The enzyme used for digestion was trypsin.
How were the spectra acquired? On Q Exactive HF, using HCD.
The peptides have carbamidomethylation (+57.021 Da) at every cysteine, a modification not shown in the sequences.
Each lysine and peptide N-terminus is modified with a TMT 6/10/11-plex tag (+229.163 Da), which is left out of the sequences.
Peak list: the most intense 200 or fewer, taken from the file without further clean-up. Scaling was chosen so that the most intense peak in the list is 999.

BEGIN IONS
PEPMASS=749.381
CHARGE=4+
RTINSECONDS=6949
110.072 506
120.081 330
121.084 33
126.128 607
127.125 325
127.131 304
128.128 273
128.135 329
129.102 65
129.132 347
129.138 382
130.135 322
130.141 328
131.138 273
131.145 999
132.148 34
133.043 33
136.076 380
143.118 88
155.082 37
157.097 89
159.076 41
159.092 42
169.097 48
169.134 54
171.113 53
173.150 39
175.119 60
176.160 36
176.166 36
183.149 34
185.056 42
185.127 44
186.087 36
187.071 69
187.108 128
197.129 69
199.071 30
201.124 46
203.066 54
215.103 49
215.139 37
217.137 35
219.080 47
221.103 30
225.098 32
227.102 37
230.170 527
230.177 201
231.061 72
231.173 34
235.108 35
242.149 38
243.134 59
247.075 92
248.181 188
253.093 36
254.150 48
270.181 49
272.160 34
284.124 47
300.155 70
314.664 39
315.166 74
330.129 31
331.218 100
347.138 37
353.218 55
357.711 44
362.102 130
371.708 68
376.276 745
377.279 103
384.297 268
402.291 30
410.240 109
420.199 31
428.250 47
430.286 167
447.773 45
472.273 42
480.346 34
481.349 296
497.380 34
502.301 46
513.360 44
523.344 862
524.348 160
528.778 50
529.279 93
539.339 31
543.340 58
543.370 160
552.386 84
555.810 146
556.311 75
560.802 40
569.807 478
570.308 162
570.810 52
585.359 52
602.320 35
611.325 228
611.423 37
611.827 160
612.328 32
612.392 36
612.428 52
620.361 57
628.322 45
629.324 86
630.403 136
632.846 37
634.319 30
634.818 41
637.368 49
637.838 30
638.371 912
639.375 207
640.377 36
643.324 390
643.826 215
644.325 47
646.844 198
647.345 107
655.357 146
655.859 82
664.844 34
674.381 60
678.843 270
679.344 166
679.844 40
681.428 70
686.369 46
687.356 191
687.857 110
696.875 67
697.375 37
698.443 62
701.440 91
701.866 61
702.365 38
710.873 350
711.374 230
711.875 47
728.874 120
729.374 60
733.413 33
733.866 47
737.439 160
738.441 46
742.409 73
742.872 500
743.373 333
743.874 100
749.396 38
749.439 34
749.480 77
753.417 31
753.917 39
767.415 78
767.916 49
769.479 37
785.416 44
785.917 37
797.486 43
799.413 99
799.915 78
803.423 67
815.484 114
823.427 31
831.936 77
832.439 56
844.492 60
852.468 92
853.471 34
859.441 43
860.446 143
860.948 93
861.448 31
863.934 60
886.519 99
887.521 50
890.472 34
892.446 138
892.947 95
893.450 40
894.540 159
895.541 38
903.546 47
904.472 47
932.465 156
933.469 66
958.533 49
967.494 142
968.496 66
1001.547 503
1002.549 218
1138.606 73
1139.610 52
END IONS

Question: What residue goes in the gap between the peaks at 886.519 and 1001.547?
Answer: Observed 115.028, residue mass 115.027, matched to aspartate (D).

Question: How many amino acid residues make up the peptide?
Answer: Number of residues: 23.

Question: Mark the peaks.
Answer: 376.28 (y1 +K), 523.34 (y2 +F), 638.37 (y3 +D), 737.44 (y4 +V), 852.47 (y5 +D), 967.49 (y6 +D), 634.82 (y9^2+ +GLM), 331.22 (b1 +T), 430.29 (b2 +V), 543.37 (b3 +L), 630.40 (b4 +S), 701.44 (b5 +A), 815.48 (b6 +N), 886.52 (b7 +A), 1001.55 (b8 +D), 1138.61 (b9 +H), 569.81 (b9^2+), 643.32 (b10^2+ +M[+15.9949]), 678.84 (b11^2+ +A), 742.87 (b12^2+ +Q), 799.41 (b13^2+ +I), 863.93 (b14^2+ +E), 892.45 (b15^2+ +G), 620.36 (y3-H2O), 612.39 (b4-H2O), 560.80 (b9-H2O^2+), 634.32 (b10-H2O^2+), 733.87 (b12-H2O^2+), 402.29 (a2), 143.12 (internal GL-CO), 159.08 (internal SA), 171.11 (internal GL), 186.09 (internal AN), 187.07 (internal AD), 187.11 (internal DV-CO), 201.12 (internal LS), 203.07 (internal DD-CO), 215.10 (internal DV), 215.14 (internal IE-CO), 219.08 (internal M[+15.9949]A), 225.10 (internal DH-CO), 231.06 (internal DD), 242.15 (internal QI), 243.13 (internal IE), 247.08 (internal MD), 253.09 (internal DH), 254.15 (internal LSA-H2O), 272.16 (internal LSA), 300.16 (internal IEG), 330.13 (internal DDV), 347.14 (internal M[+15.9949]AQ), 362.10 (internal MDD), 110.07 (immonium H), 120.08 (immonium F), 230.17 (intact tag), 126.13 (reporter), 127.13 (reporter), 127.13 (reporter), 128.13 (reporter), 128.14 (reporter), 129.13 (reporter), 129.14 (reporter), 130.14 (reporter), 130.14 (reporter), 131.14 (reporter), 131.15 (reporter), 121.08 (immonium F 13C), 132.15 (reporter 13C), 231.17 (intact tag 13C), 377.28 (y1 13C), 524.35 (y2 13C), 570.31 (b9^2+ 13C), 570.81 (b9^2+ 13C2), 639.38 (y3 13C), 640.38 (y3 13C2), 643.83 (b10^2+ 13C), 644.33 (b10^2+ 13C2), 679.34 (b11^2+ 13C), 679.84 (b11^2+ 13C2), 738.44 (y4 13C), 743.37 (b12^2+ 13C), 743.87 (b12^2+ 13C2), 799.92 (b13^2+ 13C), 853.47 (y5 13C), 887.52 (b7 13C), 892.95 (b15^2+ 13C), 893.45 (b15^2+ 13C2), 968.50 (y6 13C), 1002.55 (b8 13C), 1139.61 (b9 13C)

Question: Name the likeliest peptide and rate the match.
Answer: {"TVLSANADHM[+15.9949]AQIEGLMDDVDFK": "99%"}

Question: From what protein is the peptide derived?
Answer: Hypoxia up-regulated protein 1 (HYOU1, Q9Y4L1), residues 318 to 340.

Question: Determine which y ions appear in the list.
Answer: y1, y2, y3, y4, y5, y6 and y9.

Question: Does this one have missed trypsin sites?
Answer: Zero.

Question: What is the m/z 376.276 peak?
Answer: That peak, m/z 376.276, is y1: the last residue (K), charge 1+.